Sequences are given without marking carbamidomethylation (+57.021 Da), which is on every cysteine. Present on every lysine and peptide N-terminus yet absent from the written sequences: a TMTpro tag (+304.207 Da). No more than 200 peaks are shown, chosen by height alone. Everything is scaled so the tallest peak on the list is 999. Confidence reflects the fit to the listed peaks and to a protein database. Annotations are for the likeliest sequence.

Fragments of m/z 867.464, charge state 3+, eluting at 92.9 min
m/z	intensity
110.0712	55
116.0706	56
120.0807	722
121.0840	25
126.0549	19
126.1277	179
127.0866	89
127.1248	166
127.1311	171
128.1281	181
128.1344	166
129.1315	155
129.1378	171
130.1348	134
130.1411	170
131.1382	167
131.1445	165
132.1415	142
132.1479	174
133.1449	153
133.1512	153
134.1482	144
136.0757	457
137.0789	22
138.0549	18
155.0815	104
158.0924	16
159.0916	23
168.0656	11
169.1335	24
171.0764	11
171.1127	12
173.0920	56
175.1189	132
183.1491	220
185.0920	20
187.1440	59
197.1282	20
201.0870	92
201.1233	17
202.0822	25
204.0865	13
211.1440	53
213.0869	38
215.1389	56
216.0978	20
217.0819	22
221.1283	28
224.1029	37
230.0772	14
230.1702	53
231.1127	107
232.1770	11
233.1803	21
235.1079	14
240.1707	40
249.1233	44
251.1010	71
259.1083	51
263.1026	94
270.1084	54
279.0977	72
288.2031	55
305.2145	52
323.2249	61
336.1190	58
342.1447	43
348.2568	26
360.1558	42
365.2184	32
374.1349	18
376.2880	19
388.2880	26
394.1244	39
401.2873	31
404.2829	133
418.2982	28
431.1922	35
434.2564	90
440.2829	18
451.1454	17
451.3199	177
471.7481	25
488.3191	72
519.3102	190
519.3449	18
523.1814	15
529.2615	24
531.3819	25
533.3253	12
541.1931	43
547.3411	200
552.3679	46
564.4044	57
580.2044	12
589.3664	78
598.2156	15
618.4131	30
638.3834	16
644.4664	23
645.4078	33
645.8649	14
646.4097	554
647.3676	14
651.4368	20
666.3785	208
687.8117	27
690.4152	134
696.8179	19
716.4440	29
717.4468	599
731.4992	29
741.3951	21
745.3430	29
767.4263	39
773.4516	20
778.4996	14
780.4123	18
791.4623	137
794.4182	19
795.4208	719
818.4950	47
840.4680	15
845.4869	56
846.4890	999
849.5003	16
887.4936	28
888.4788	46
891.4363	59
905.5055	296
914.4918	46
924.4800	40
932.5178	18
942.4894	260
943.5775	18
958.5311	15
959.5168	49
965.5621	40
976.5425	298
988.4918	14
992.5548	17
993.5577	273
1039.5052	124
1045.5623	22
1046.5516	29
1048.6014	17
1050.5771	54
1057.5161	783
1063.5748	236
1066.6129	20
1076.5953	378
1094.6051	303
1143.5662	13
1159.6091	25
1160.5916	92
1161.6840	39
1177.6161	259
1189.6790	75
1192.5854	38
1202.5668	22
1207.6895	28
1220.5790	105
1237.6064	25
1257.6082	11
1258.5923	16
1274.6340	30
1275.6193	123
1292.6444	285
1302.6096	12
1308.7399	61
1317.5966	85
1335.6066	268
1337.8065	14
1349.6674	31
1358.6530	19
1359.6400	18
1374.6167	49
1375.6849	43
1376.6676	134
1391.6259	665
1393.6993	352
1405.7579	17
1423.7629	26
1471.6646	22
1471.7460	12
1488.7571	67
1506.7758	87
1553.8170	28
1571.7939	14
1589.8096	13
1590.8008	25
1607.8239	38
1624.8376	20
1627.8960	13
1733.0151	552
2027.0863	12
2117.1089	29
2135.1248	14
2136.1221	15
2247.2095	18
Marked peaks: 120.0807 [Imm-F], 121.0840 [Imm-F M+1], 126.1277 [reporter ion], 127.1248 [reporter ion], 127.1311 [reporter ion], 128.1281 [reporter ion], 128.1344 [reporter ion], 129.1315 [reporter ion], 129.1378 [reporter ion], 130.1348 [reporter ion], 130.1411 [reporter ion], 131.1382 [reporter ion], 131.1445 [reporter ion], 132.1415 [reporter ion], 132.1479 [reporter ion], 133.1449 [reporter ion], 133.1512 [reporter ion], 134.1482 [reporter ion], 158.0924 [y1-NH3+], 171.1127 [internal VA], 173.0920 [internal AE-CO], 175.1189 [y1+], 187.1440 [internal TL-CO], 197.1282 [internal TL-H2O], 201.0870 [internal AE], 201.1233 [internal SL], 202.0822 [internal NS], 215.1389 [internal TL], 216.0978 [internal NT], 217.0819 [internal TD], 221.1283 [internal FT-CO], 230.0772 [internal DN], 231.1127 [internal FT-H2O], 249.1233 [internal FT], 288.2031 [y2+], 305.2145 [tag ion], 401.2873 [y3+], 434.2564 [b1+], 488.3191 [y4+], 519.3449 [a2+], 547.3411 [b2+], 589.3664 [y5+], 618.4131 [a3+], 646.4097 [b3+], 690.4152 [y6+], 717.4468 [b4+], 773.4516 [y7-H2O+], 791.4623 [y7+], 818.4950 [a5+], 846.4890 [b5+], 887.4936 [y8-H2O+], 888.4788 [y8-NH3+], 905.5055 [y8+], 958.5311 [y9-H2O+], 959.5168 [y9-NH3+], 965.5621 [a6+], 976.5425 [y9+], 993.5577 [b6+], 1045.5623 [y10-H2O+], 1046.5516 [y10-NH3+], 1063.5748 [y10+], 1066.6129 [a7+], 1076.5953 [b7-H2O+], 1094.6051 [b7+], 1159.6091 [y11-H2O+], 1160.5916 [y11-NH3+], 1177.6161 [y11+], 1189.6790 [b8-H2O+], 1207.6895 [b8+], 1274.6340 [y12-H2O+], 1275.6193 [y12-NH3+], 1292.6444 [y12+], 1308.7399 [b9+], 1375.6849 [y13-H2O+], 1376.6676 [y13-NH3+], 1393.6993 [y13+], 1405.7579 [b10-H2O+], 1423.7629 [b10+], 1488.7571 [y14-H2O+], 1506.7758 [y14+], 1589.8096 [y15-H2O+], 1590.8008 [y15-NH3+], 1607.8239 [y15+], 1624.8376 [b12+]
Shortlist: {"ELVAEFTLTDNSANTTTSLLR": 0.99}
Elemental formula: C106[13C]7H187N27[15N]2O40
Theoretical neutral mass: 2599.3666 Da
Explained intensity: 58%
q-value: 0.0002
Taxon: Rattus norvegicus
Order not shown by the fragments: none

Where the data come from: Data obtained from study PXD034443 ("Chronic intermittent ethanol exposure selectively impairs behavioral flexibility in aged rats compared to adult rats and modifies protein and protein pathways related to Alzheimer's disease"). This one is from Rattus norvegicus. Sample details: material: hippocampus; time: young adult (8 weeks old at start); tmt mix: ethanol gavage and water gavage rats; fraction: 24. Proteins were subjected to digestion with trypsin. Measurements were performed with Q Exactive HF as the instrument.